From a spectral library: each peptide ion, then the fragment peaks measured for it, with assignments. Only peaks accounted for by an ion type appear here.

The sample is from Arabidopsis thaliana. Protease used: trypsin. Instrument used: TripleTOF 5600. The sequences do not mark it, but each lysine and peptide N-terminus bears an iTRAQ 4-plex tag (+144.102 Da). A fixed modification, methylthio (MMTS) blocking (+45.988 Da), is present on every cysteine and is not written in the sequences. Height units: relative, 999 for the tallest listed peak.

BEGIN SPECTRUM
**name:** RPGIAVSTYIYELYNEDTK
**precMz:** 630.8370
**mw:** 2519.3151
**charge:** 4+
> MZ = 392.260, abundance = 999, ann = y2
> MZ = 750.374, abundance = 599, ann = y5
> MZ = 913.445, abundance = 494, ann = y6
> MZ = 507.287, abundance = 467, ann = y3
> MZ = 747.915, abundance = 467, ann = b12 2+
> MZ = 926.554, abundance = 433, ann = b8
> MZ = 291.210, abundance = 425, ann = y1
> MZ = 1061.621, abundance = 411, ann = a9
> MZ = 639.408, abundance = 355, ann = b5
> MZ = 1089.624, abundance = 350, ann = b9
> MZ = 908.538, abundance = 246, ann = b8-H2O
> MZ = 804.449, abundance = 202, ann = b13 2+
> MZ = 1202.712, abundance = 192, ann = b10
> MZ = 733.356, abundance = 186, ann = y5-NH3
> MZ = 807.488, abundance = 183, ann = b7-H2O
> MZ = 438.261, abundance = 178, ann = b3-NH3
> MZ = 898.555, abundance = 164, ann = a8
> MZ = 896.407, abundance = 164, ann = y6-NH3
> MZ = 683.389, abundance = 156, ann = b11 2+
> MZ = 1071.612, abundance = 137, ann = b9-H2O
> MZ = 622.380, abundance = 125, ann = b5-NH3
> MZ = 1365.787, abundance = 118, ann = b11
> MZ = 1494.787, abundance = 112, ann = b12
> MZ = 1026.515, abundance = 110, ann = y7
> MZ = 618.322, abundance = 107, ann = y4-H2O
> MZ = 1138.554, abundance = 103, ann = y8-NH3
> MZ = 265.116, abundance = 102, ann = TY internal
END SPECTRUM
How sure: secure

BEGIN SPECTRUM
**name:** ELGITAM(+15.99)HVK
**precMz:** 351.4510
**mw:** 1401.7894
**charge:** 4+
> MZ = 444.254, abundance = 999, ann = b3
> MZ = 846.457, abundance = 790, ann = y6
> MZ = 291.211, abundance = 544, ann = y1
> MZ = 390.279, abundance = 457, ann = y2
> MZ = 274.147, abundance = 289, ann = b1
> MZ = 557.336, abundance = 242, ann = b4
> MZ = 527.340, abundance = 234, ann = y3
> MZ = 346.948, abundance = 226, ann = precursor-H2O 4+
> MZ = 745.402, abundance = 206, ann = y5
> MZ = 246.152, abundance = 173, ann = a1
> MZ = 264.171, abundance = 162, ann = y3 2+
> MZ = 387.233, abundance = 142, ann = b2
> MZ = 610.377, abundance = 62, ann = y4-CH4SO
> MZ = 529.345, abundance = 54, ann = a4
> MZ = 347.198, abundance = 38, ann = precursor-NH3 4+
> MZ = 658.390, abundance = 30, ann = b5
> MZ = 959.536, abundance = 30, ann = y7
> MZ = 359.240, abundance = 28, ann = a2
> MZ = 457.181, abundance = 25, ann = TAM(+15.99)H internal
> MZ = 285.098, abundance = 24, ann = M(+15.99)H internal
> MZ = 828.440, abundance = 21, ann = y6-H2O
> MZ = 674.382, abundance = 20, ann = y4
END SPECTRUM
How sure: secure